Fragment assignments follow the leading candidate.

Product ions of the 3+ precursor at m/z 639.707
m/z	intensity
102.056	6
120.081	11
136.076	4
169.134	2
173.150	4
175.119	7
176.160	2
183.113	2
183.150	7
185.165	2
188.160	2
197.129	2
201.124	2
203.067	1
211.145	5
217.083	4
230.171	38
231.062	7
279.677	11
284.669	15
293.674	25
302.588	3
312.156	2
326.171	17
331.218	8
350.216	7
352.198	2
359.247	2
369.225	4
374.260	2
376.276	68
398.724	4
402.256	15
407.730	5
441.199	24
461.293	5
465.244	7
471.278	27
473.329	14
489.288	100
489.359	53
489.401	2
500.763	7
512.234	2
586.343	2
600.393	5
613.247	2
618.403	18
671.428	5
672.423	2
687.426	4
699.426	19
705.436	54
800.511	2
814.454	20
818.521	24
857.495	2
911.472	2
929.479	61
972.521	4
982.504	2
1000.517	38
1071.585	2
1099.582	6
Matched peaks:
| m/z | ion |
|---|---|
| 376.28 | y1 +K[TMT6plex] |
| 489.36 | y2 +L |
| 618.40 | y3 +E |
| 705.44 | y4 +S |
| 818.52 | y5 +L |
| 331.22 | b1 +[TMT6plex]-T |
| 402.26 | b2 +A |
| 489.29 | b3 +S |
| 586.34 | b4 +P |
| 699.43 | b5 +L |
| 814.45 | b6 +D |
| 929.48 | b7 +D |
| 1000.52 | b8 +A |
| 1099.58 | b9 +V |
| 359.25 | y1-NH3 |
| 600.39 | y3-H2O |
| 687.43 | y4-H2O |
| 800.51 | y5-H2O |
| 471.28 | b3-H2O |
| 911.47 | b7-H2O |
| 982.50 | b8-H2O |
| 374.26 | a2 |
| 461.29 | a3 |
| 671.43 | a5 |
| 972.52 | a8 |
| 1071.59 | a9 |
| 183.11 | int LS-H2O |
| 183.15 | int PL-CO |
| 201.12 | int LS |
| 203.07 | int DD-CO |
| 211.15 | int PL |
| 217.08 | int SE |
| 231.06 | int DD |
| 326.17 | int PLD |
| 441.20 | int PLDD |
| 512.23 | int PLDDA |
| 102.06 | E immonium |
| 230.17 | cleaved tag |
Candidates, best first:
* [TMT6plex]-TASPLDDAVLSELK[TMT6plex] | 99%
Molecular formula: C79[13C]8H147N17[15N]2O28; Monoisotopic mass: 1916.0872 Da; Explained intensity: 81%; Bonds covered: 13 of 13; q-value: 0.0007; Protein: ATP synthase peripheral stalk subunit OSCP, mitochondrial (Atp5po, Q9DB20); Position in protein: 145-158; Precursor neutral mass: 1916.099 Da; Termini: one end was not made by the enzyme; Order not fixed by the main ion series: none

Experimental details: Taxon: Mus musculus. The sample: material: skeletal muscle. Enzyme used for proteolysis: trypsin. Spectrometer: Q Exactive HF.